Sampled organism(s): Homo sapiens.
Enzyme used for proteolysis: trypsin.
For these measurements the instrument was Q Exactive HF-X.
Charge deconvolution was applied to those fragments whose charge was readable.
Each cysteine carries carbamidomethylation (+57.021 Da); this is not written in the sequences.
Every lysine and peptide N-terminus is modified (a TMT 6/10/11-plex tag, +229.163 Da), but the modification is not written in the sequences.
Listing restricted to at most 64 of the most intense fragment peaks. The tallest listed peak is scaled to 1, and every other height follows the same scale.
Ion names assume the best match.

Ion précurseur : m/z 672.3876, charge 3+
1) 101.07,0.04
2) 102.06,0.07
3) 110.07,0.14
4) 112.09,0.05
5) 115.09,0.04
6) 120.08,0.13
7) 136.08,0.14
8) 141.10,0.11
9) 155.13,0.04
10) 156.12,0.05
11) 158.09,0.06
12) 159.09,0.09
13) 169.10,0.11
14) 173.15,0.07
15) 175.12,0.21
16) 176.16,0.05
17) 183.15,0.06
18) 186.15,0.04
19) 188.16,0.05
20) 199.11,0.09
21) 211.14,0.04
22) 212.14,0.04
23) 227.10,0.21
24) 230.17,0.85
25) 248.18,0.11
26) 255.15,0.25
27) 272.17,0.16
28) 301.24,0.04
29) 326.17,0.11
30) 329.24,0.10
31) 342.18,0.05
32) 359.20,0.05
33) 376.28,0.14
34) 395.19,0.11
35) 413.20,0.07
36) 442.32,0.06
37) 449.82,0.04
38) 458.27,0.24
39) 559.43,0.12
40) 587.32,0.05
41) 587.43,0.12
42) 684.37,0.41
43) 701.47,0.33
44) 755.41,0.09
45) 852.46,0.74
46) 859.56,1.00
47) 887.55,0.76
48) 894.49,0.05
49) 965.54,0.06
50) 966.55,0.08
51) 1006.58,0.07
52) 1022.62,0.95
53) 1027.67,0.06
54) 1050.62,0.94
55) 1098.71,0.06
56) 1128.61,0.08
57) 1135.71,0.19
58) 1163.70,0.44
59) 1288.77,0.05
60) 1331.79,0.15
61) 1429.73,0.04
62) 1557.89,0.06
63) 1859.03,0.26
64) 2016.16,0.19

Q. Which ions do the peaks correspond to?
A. immonium E (102.06), immonium R-NH3 (112.09), immonium Y (136.08), internal PA-CO (141.10), y1-NH3 (158.09), immonium W (159.09), internal PA (169.10), y1 (175.12), internal LP-CO (183.15), internal PE-CO (199.11), internal LP (211.14), internal PE (227.10), cleaved tag (230.17), y2-NH3 (255.15), y2 (272.17), internal PEV (326.17), y3-NH3 (342.18), y3 (359.20), internal PAPE (395.19), internal PEVS (413.20), y4 (458.27), a1 (559.43), y5 (587.32), b1 (587.43), y6 (684.37), b2 (701.47), y7 (755.41), y8 (852.46), a3 (859.56), b3 (887.55), y9 (965.54), a4 (1022.62), b4 (1050.62), y10 (1128.61), a5 (1135.71), b5 (1163.70), b7 (1331.79), b9 (1557.89)

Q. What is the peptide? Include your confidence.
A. KNWYLPAPEVSPR, 99%

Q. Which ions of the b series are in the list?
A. b1, b2, b3, b4, b5, b7 and b9.

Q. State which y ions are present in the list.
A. y1, y2, y3, y4, y5, y6, y7, y8, y9 and y10.

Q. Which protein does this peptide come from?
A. Endoplasmic reticulum metallopeptidase 1 (ERMP1, Q7Z2K6), residues 758 to 770.

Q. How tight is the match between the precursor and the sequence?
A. The error is +0.2 ppm relative to the theoretical m/z of 672.3875.